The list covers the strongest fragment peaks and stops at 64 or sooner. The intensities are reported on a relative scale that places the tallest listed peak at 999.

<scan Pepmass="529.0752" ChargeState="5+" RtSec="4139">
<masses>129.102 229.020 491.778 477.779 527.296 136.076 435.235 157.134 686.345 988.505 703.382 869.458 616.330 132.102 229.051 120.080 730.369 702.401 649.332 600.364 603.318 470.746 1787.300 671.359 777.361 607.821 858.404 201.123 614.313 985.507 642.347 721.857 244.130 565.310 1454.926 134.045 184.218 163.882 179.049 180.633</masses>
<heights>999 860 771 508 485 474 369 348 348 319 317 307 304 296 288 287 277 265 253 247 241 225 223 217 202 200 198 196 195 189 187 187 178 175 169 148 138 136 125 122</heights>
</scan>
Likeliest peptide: KARPFPDGLAEDIDKGEVSARQEL (90%)
Formula: C114H185N33O39; Share of listed intensity explained: 37%; Bond coverage: 9 of 23; Protein match: Elongation factor 2 (EEF2, P13639); Protein positions: 605-628; Species: Homo sapiens; Measured neutral mass: 2640.340 Da; Order not shown by the fragments: K1-F5, P6-G8, I13-K15, G16-V18, S19-E23
Fragment ions: F immonium (120.080), y1 (132.102), b8(2+) (435.235), b9(2+) (491.778), b10(2+) (527.296), b5 (600.364), b12(2+) (649.332), y6-NH3 (686.345), y6 (703.382), y13-NH3(2+) (721.857), y13(2+) (730.369), b8 (869.458), y9 (988.505)

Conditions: Sample: Homo sapiens. The sample: material: frontal cortex; clinical group: Alzheimer's disease. The protein sample was treated with Lys-N for digestion. Spectra from Orbitrap Eclipse, fragmentation method HCD.